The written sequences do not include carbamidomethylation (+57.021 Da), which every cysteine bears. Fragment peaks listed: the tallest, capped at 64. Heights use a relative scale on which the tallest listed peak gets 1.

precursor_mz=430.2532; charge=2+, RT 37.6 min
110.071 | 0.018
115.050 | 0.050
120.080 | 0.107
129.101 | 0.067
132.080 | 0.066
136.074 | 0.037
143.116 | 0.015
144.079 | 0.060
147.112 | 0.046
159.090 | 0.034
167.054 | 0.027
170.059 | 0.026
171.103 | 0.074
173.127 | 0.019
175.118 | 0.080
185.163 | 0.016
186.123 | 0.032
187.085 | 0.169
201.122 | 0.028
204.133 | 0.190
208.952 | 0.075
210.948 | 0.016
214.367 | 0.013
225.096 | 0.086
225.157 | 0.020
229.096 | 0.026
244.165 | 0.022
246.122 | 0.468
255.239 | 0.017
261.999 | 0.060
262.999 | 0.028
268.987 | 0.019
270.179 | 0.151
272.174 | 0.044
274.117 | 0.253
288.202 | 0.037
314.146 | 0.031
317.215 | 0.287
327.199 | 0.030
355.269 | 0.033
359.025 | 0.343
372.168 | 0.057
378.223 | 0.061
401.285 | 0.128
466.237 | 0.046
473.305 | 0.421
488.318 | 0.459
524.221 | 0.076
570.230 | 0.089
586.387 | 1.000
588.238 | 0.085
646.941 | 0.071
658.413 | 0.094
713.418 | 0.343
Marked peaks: y1+ +K 147.112, y2+ +G 204.133, y3+ +L 317.215, y5+ +GV 473.305, y6+ +L 586.387, b2+ +SW 274.117, y1-H2O+ 129.101, y2-H2O+ 186.123, y7-NH3++ 378.223, a2+ 246.122, LGV internal 270.179, GVLG internal 327.199, imm W 159.090
First choice: SWLGVLGK
Estimated confidence: 98%
Precursor error: -5.2 ppm
Explained intensity: 49%
Bonds covered: 5 of 7
Precursor neutral mass: 858.492 Da
Residues the ladder does not order: S1-W2, G4-V5

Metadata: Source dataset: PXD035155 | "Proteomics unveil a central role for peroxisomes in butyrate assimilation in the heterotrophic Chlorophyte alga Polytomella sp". The biological material was derived from Polytomella sp. SAG 198.80. Sample details: strain: SAG 198.80; material: cells; medium: HAP medium with acetate (1 gC/L); time: exponential growth phase. The peptides result from digestion with trypsin. The measurements were made on Q Exactive HF.